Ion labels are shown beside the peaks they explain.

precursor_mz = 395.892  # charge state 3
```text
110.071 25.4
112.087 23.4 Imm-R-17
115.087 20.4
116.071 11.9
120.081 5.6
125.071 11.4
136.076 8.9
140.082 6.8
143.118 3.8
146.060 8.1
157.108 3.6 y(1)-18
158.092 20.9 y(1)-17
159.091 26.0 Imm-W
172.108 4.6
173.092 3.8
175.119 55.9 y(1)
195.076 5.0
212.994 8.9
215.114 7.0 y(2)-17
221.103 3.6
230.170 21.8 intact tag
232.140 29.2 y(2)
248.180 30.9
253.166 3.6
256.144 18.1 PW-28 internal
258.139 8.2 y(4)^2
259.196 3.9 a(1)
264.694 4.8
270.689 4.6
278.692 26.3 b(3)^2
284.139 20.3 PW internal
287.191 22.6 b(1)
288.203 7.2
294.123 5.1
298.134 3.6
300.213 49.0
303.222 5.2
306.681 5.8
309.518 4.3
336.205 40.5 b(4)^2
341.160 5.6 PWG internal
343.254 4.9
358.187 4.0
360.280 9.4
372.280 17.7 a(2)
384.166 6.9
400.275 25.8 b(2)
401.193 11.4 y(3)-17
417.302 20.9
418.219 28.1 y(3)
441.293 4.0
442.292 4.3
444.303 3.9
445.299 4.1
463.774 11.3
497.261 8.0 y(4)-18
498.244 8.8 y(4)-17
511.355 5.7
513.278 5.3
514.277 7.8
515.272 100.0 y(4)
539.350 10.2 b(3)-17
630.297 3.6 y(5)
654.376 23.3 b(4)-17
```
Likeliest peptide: [+229.1629]-GLRDPWGR
ID confidence: confident, 99%
Modifications: a TMT 6/10/11-plex tag on the N-terminus
Molecular formula: C50[13C]4H85N16[15N]O13
Monoisotopic mass: 1184.6617 Da
Intensity explained: 62%
Bonds covered: 7 of 7
From protein: NADH dehydrogenase [ubiquinone] 1 beta subcomplex subunit 3 (NDUFB3, F6UVC1)
Position in protein: 69-76
Organism: Equus caballus
Order taken from the database: none

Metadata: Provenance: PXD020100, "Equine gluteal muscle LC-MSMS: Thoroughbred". Sample: Equus caballus. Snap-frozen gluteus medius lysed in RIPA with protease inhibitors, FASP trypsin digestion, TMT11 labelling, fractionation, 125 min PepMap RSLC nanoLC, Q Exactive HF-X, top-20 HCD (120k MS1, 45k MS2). Experimental condition: strain: Thoroughbred; material: gluteus medius muscle; mixed groups: 5 RER-susceptible and 5 control horses in one TMT11 multiplex. Peptides were produced with trypsin as the protease.